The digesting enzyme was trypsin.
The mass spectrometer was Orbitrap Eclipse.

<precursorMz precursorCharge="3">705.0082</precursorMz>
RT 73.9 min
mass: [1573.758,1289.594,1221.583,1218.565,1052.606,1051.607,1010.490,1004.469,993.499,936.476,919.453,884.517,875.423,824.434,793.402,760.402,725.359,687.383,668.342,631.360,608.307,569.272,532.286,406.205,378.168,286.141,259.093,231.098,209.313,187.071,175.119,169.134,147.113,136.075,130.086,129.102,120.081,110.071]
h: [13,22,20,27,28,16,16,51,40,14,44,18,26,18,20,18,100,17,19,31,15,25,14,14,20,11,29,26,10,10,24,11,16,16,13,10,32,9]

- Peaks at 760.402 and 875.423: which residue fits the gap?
  A gap of 115.021 fits aspartate (D), residue mass 115.027.

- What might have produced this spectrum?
  RVEFVEDEVDAVGVYSGSR
Assignment confidence: 90%

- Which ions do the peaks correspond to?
  725.359 is y7 | 1004.469 is b8 | 120.081 is b2-17(2+) | 631.360 is b5 | 1218.565 is b10 | 875.423 is b7 | 569.272 is y5 | 175.119 is y1 | 1289.594 is b11 | 1221.583 is y12-17 | 668.342 is y6 | 824.434 is y8 | 760.402 is b6 | 136.075 is imm. Y | 1010.490 is y10 | 406.205 is y4 | 532.286 is b4 | 286.141 is internal-VDA | 187.071 is internal-DA

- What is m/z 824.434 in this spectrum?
  That peak, m/z 824.434, is y8: the last 8 residues (VGVYSGSR), charge 1+.